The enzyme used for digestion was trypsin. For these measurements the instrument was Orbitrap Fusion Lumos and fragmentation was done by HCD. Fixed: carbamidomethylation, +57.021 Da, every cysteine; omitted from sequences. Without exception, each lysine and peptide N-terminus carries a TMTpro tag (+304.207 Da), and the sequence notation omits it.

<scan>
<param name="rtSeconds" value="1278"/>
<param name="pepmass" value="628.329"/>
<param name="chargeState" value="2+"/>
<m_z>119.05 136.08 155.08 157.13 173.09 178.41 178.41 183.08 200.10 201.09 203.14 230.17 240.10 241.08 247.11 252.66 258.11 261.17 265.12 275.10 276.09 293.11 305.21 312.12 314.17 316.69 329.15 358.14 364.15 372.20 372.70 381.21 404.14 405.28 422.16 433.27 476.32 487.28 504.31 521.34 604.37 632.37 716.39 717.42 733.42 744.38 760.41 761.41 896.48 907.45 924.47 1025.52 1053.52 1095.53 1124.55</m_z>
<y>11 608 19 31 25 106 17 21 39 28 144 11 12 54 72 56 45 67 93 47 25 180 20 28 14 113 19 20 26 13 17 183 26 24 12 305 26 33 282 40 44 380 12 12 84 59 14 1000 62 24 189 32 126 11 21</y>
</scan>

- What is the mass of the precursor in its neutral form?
  1254.643 Da, calculated as (m/z − 1.00728) × 2.

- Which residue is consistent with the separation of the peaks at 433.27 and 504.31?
  It works out to 71.04, which fits alanine (A) (residue mass 71.04).

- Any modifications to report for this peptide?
  No, nothing to report.

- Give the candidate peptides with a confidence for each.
  QAQEYEAL
Est. probability: 99%
Close rivals: none in contention

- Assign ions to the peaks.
  136.08: Imm-Y
173.09: int(EA-CO)
183.08: int(EA-H2O)
200.10: int(AQ)
201.09: int(EA)
203.14: y2
240.10: int(QE-H2O)
258.11: int(QE)
265.12: int(EY-CO)
275.10: int(EY-H2O)
293.11: int(EY)
305.21: cleaved tag
314.17: y3-H2O
329.15: int(AQE)
364.15: int(YEA)
404.14: int(EYE-H2O)
405.28: a1
422.16: int(EYE)
433.27: b1
476.32: a2
487.28: b2-NH3
504.31: b2
604.37: a3
632.37: b3
733.42: a4
744.38: b4-NH3
761.41: b4
896.48: a5
907.45: b5-NH3
924.47: b5
1025.52: a6
1053.52: b6
1124.55: b7

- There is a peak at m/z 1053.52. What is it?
  Peak m/z 1053.52 -> b6: the first 6 residues (QAQEYE), charge 1+.

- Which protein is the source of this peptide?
  Keratin, type I cytoskeletal 18 (KRT18, P05783), residues 359 to 366.